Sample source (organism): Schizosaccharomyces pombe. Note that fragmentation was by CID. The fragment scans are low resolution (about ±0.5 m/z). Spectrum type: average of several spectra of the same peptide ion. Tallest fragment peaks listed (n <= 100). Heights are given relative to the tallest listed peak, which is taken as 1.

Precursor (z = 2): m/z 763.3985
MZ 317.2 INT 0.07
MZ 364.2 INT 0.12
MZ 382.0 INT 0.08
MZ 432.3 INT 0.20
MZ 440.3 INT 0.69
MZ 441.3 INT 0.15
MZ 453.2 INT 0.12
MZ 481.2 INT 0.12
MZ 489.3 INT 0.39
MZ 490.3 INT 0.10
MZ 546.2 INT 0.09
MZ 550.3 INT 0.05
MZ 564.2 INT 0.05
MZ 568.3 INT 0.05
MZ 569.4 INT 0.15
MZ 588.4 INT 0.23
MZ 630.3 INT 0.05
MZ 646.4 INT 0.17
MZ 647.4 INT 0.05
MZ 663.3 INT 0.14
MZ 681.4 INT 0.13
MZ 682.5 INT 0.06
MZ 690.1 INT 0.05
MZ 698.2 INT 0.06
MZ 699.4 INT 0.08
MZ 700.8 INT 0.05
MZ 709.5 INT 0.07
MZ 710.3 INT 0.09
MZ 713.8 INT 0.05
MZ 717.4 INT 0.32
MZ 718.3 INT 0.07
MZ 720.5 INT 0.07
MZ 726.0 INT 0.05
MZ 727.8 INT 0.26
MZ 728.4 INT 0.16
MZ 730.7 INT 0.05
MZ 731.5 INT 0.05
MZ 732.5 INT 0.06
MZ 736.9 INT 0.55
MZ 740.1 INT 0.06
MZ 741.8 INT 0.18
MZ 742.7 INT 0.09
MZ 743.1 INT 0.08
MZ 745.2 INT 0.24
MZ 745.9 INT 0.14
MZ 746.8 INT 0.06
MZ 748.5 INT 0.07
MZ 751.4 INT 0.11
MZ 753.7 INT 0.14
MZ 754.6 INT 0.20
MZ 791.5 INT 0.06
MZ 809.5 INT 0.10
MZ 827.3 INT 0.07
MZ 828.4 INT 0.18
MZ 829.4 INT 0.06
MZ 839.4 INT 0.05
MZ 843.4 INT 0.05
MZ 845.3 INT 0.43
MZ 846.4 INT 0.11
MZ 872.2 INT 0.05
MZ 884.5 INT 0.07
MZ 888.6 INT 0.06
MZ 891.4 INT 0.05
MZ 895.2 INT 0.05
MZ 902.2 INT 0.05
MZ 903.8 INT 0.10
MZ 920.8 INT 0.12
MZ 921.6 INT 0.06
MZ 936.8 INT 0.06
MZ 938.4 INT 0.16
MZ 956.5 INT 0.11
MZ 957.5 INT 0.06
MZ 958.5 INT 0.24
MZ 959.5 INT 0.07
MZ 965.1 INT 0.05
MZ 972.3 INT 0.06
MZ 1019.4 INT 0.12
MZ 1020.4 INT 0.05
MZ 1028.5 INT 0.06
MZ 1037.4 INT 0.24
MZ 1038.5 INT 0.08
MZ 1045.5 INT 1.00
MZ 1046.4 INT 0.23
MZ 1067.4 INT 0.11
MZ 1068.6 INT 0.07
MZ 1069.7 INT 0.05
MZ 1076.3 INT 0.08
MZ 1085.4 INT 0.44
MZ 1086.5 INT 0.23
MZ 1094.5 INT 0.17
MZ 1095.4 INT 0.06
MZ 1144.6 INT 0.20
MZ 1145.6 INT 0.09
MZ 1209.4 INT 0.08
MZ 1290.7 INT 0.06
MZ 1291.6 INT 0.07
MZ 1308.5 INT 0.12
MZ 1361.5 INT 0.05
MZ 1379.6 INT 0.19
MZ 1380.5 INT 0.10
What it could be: {"FSFVSLQEVGDVAK": "very high, 99%"}
Calculated mass: 1524.7824 Da | Explained intensity: 53% | Cleavages seen: 12 of 13 | Protein match: Replication factor A protein 1 (ssb1, Q92372) | Residues: 295-308 | Species: Schizosaccharomyces pombe | Order taken from the database: F1-S2
Fragment matches: 317.2 -> y3; 364.2 -> b3-H2O; 382.0 -> b3; 432.3 -> y4; 453.2 -> a4; 481.2 -> b4; 489.3 -> y5; 490.3 -> y5 iso1; 550.3 -> b5-H2O; 568.3 -> b5; 588.4 -> y6; 646.4 -> y12^2; 663.3 -> b6-H2O; 681.4 -> b6; 682.5 -> b6 iso1; 699.4 -> y7-H2O; 717.4 -> y7; 718.3 -> y7 iso1; 754.6 -> parent-H2O^2; 791.5 -> b7-H2O; 809.5 -> b7; 827.3 -> y8-H2O; 828.4 -> y8-NH3; 829.4 -> y8-NH3 iso1; 845.3 -> y8; 846.4 -> y8 iso1; 938.4 -> b8; 958.5 -> y9; 959.5 -> y9 iso1; 1019.4 -> b9-H2O; 1028.5 -> y10-NH3; 1037.4 -> b9; 1038.5 -> b9 iso1; 1045.5 -> y10; 1046.4 -> y10 iso1; 1094.5 -> b10; 1095.4 -> b10 iso1; 1144.6 -> y11; 1145.6 -> y11 iso1; 1209.4 -> b11; 1290.7 -> b12-H2O; 1308.5 -> b12; 1379.6 -> b13; 1380.5 -> b13 iso1